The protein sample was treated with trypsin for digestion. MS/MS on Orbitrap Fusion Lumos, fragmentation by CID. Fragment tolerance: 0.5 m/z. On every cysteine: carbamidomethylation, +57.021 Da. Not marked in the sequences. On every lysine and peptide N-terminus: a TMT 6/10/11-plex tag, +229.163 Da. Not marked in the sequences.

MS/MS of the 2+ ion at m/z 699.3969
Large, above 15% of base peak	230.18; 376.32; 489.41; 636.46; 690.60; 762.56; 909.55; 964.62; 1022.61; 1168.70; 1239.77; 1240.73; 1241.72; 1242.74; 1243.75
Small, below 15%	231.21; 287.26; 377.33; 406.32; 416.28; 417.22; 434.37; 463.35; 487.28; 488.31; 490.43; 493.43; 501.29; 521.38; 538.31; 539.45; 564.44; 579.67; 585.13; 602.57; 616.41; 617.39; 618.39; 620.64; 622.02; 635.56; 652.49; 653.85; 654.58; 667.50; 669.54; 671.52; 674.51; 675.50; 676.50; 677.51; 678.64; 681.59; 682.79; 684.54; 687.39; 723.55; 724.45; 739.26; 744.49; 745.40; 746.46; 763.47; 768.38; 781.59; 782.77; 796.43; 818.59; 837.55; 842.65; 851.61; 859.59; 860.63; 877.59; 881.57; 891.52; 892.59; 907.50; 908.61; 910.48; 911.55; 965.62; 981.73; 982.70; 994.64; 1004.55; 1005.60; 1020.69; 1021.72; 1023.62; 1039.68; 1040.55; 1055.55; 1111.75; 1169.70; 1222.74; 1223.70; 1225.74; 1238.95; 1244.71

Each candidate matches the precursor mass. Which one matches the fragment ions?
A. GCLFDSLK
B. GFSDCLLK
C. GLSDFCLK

Best fit: B

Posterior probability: 99%
Assigned peaks:
m/z 287.26: b1
m/z 376.32: y1
m/z 377.33: y1 13C
m/z 406.32: a2
m/z 416.28: b2-18
m/z 434.37: b2
m/z 489.41: y2
m/z 490.43: y2 13C
m/z 493.43: a3
m/z 521.38: b3
m/z 602.57: y3
m/z 618.39: b4-18
m/z 636.46: b4
m/z 690.60: p-18^2
m/z 762.56: y4
m/z 763.47: y4 13C
m/z 796.43: b5
m/z 859.59: y5-18
m/z 877.59: y5
m/z 881.57: a6
m/z 891.52: b6-18
m/z 909.55: b6
m/z 910.48: b6 13C
m/z 964.62: y6
m/z 965.62: y6 13C
m/z 994.64: a7
m/z 1004.55: b7-18
m/z 1022.61: b7
m/z 1023.62: b7 13C
m/z 1111.75: y7